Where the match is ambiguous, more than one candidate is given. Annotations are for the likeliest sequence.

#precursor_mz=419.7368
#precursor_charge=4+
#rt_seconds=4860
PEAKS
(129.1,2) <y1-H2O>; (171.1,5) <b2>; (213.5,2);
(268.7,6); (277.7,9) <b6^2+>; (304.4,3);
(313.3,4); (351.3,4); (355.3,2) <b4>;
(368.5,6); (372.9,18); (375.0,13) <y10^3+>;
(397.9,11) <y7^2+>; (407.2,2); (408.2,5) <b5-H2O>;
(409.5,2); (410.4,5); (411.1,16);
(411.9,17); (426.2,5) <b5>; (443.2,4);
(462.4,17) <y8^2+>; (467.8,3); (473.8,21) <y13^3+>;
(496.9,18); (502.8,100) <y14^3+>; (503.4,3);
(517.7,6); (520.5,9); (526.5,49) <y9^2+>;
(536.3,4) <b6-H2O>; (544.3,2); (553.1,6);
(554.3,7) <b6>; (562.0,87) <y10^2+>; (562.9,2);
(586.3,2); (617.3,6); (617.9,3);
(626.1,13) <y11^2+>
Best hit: VASPAQAQEVHAALRK
Probability: 0.99
Other possibilities: none in contention
Formula: C72H122N24O22; Calculated mass: 1674.9166 Da; Precursor error: +0.9 ppm; Cleavages seen: 8 of 15; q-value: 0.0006; From protein: Triose-phosphate isomerase (KIW84_057850, A0A9D5ANH2); Location: 176-191; Precursor neutral mass: 1674.918 Da; Order not shown by the fragments: V1-A2, V10-K16

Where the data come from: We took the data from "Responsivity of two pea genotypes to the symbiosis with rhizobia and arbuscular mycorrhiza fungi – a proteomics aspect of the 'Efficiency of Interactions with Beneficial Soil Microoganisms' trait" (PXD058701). The specimen is from Lathyrus oleraceus. Digestion enzyme: trypsin. Run on LTQ Orbitrap, fragmented with CID. Low-resolution MS/MS; allow 0.5 m/z on fragment masses.